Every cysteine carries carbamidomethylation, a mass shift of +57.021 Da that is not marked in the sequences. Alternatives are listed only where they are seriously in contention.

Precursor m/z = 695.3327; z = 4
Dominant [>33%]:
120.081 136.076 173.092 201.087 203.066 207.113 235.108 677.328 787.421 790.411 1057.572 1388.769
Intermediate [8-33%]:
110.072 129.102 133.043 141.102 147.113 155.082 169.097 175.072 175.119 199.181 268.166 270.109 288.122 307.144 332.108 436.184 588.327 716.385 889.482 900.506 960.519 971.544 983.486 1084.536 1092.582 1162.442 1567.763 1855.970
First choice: AESFCNDVNRPIM(+15.99)EQAIAQHLYR (fairly confident)
Modified residues: oxidation on M13
Calculated monoisotopic mass: 2777.3014 Da
Bonds covered: 9 of 22
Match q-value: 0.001
Ions assigned: 110.072 = Imm-H, 120.081 = Imm-F, 133.043 = Imm-C(cam), 136.076 = Imm-Y, 173.092 = a2, 175.119 = y1, 201.087 = b2, 270.109 = b3-H2O, 288.122 = b3, 588.327 = y4, 716.385 = y5, 787.421 = y6, 900.506 = y7, 971.544 = y8, 1855.970 = y15

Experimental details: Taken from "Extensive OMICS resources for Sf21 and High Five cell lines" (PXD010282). The study covers Spodoptera frugiperda and Trichoplusia ni. Cleavage enzyme: trypsin. These are deconvoluted peaks, so an ion of higher charge, the precursor included, can appear at its 1+ m/z.